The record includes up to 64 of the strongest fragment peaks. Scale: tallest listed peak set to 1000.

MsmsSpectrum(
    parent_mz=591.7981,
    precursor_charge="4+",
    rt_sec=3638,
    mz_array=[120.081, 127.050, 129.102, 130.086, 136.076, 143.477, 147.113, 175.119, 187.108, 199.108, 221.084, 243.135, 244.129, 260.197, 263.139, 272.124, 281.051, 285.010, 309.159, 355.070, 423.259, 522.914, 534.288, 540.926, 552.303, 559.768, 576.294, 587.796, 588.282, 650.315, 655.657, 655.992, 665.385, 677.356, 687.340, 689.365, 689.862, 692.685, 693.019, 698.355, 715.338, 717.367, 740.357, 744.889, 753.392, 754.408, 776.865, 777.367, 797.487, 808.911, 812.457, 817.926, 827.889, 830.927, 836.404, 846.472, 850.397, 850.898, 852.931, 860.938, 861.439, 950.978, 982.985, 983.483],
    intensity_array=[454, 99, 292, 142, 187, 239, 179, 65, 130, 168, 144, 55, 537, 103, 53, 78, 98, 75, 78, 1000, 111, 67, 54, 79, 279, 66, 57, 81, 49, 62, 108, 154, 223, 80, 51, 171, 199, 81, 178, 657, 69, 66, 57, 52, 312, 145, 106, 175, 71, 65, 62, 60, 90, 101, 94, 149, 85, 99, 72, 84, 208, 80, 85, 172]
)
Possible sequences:
- [Carbamidomethyl]-DVKPM[Oxidation]SQQFRDFFIEYLK, weak, 45%
- D[Carbamidomethyl]VKPM[Oxidation]SQQFRDFFIEYLK, very weak, 20%
- DVK[Carbamidomethyl]PM[Oxidation]SQQFRDFFIEYLK, very weak, 5%
- other, very weak, 30%
Precursor neutral mass: 2363.163 Da
Assignments, taking the likeliest candidate:
147.113 y1+
260.197 y2+
423.259 y3+
552.303 y4+
665.385 y5+
812.457 y6+
689.365 y10++
753.392 y11++
860.938 y13++
982.985 y15++
655.657 y15+++
698.355 y16+++
272.124 b2+
776.865 b12++
850.397 b13++
129.102 y1-H2O+
130.086 y1-NH3+
534.288 y4-H2O+
808.911 y12-NH3++
950.978 y15-CH4SO++
244.129 a2+
243.135 IE internal
120.081 Imm-F
136.076 Imm-Y
655.992 y15+++ M+1
689.862 y10++ M+1
777.367 b12++ M+1
850.898 b13++ M+1
983.483 y15++ M+1

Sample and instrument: Sampled organism(s): Caenorhabditis elegans. Recorded for this sample: treatment: BS3 cross-linking; dose: 0.5 mM BS3; extract: in-gel trypsin digest of cross-linked bands. enzyme=trypsin. Spectrometer: Orbitrap Ascend.